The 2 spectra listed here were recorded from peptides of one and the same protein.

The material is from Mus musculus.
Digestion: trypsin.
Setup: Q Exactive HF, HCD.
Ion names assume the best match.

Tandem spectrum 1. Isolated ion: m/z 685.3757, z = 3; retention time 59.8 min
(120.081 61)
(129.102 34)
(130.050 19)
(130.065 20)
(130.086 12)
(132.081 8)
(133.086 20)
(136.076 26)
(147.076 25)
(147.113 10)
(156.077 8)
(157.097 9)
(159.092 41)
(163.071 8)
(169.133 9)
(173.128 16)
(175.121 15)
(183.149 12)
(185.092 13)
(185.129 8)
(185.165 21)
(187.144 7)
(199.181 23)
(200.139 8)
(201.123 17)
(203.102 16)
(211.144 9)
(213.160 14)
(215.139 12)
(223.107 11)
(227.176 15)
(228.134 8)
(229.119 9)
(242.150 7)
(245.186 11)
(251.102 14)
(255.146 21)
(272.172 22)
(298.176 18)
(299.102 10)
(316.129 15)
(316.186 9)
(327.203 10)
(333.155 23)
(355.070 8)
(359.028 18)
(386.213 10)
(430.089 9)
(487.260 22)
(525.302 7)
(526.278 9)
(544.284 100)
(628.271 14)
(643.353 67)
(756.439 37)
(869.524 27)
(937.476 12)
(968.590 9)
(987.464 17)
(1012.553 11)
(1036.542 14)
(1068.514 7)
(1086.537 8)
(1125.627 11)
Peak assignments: 175.121 y1 +R | 272.172 y2 +P | 386.213 y3 +N | 487.260 y4 +T | 544.284 y5 +G | 643.353 y6 +V | 756.439 y7 +L | 869.524 y8 +L | 968.590 y9 +V | 203.102 b2 +TT | 316.186 b3 +I | 987.464 b10 | 1086.537 b11 +V | 255.146 y2-NH3 | 526.278 y5-H2O | 185.092 b2-H2O | 298.176 b3-H2O | 525.302 b6-H2O | 1068.514 b11-H2O | 228.134 int. AGV | 242.150 int. IAG
Sequence: TTIAGVEEADVVLLVGTNPR
Certainty: 99%
Close rivals: nothing close

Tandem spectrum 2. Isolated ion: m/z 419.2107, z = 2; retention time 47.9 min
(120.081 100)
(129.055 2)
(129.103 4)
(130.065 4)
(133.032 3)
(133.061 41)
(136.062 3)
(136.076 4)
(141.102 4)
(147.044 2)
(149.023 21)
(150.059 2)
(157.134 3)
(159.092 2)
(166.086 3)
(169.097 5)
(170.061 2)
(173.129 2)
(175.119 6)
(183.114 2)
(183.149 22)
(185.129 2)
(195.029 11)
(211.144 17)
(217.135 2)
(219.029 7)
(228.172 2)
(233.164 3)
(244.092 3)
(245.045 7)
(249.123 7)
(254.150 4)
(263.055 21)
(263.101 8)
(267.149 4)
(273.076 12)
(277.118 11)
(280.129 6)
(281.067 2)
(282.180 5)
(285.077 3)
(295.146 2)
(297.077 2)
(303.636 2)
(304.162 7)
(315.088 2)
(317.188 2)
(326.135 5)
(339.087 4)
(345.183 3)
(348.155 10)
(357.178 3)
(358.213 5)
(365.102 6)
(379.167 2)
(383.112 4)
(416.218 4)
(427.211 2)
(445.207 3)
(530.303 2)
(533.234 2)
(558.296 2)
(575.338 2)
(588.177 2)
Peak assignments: 133.061 y1 +N | 280.129 y2 +F | 277.118 b2 +FE | 348.155 b3 +A | 445.207 b4 +P | 558.296 b5 +L | 263.101 y2-NH3 | 249.123 a2 | 141.102 int. AP-CO | 169.097 int. AP | 183.149 int. PL-CO | 211.144 int. PL | 282.180 int. APL | 358.213 int. PLF | 120.081 F immonium
Sequence: FEAPLFN
Certainty: 90%
Close rivals: nothing close

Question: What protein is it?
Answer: NADH-ubiquinone oxidoreductase 75 kDa subunit, mitochondrial (Ndufs1, Q91VD9).

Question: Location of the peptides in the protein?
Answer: TTIAGVEEADVVLLVGTNPR (389-408), FEAPLFN (409-415).

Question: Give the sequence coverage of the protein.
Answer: Out of 727 residues, 27; that is 4%.